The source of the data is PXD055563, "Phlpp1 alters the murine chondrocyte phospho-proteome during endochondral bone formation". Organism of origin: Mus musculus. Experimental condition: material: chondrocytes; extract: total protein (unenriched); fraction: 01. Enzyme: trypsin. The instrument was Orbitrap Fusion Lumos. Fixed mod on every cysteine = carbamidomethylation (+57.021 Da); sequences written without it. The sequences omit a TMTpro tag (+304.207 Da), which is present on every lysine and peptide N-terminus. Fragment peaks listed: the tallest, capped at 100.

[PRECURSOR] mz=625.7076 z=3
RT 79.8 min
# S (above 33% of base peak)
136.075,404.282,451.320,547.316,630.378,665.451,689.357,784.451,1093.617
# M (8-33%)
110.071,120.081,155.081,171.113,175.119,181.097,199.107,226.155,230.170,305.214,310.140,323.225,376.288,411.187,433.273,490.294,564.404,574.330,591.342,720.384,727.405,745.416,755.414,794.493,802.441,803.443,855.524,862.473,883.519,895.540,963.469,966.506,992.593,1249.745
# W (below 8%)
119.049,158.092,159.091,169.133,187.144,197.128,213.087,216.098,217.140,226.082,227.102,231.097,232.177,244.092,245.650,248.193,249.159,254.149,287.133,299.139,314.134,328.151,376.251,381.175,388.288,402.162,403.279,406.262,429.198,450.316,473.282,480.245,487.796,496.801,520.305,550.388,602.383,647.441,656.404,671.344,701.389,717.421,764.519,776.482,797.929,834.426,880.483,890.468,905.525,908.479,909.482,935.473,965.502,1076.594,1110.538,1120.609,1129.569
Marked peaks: 451.320 -> y1 | 564.404 -> y2 | 665.451 -> y3 | 794.493 -> y4 | 895.540 -> y5 | 992.593 -> y6 | 496.801 -> y6 2+ | 404.282 -> b1 | 630.378 -> b3 | 784.451 -> b5 | 883.519 -> b6 | 647.441 -> y3-H2O | 776.482 -> y4-H2O | 487.796 -> y6-H2O 2+ | 376.288 -> a1 | 602.383 -> a3 | 855.524 -> a6 | 254.149 -> internal PGV | 310.140 -> internal PTE-H2O | 328.151 -> internal PTE | 381.175 -> internal PEPG | 429.198 -> internal PTET | 480.245 -> internal PEPGV | 305.214 -> whole tag
Putative peptide: VPEPGVPTETIK (0.99)
Formula: C73[13C]14H145N15[15N]4O25
Monoisotopic mass: 1874.1010 Da
Mass error: -0.0 ppm
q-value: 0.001
Species: Mus musculus
Observed mass: 1874.101 Da
Probable second peptide in the scan: TNAENEFVTIK (3+), giving 520.305 -> b2 | 591.342 -> b3 | 720.384 -> b4 | 764.519 -> y4 | 834.426 -> b5 | 963.469 -> b6 | 1110.538 -> b7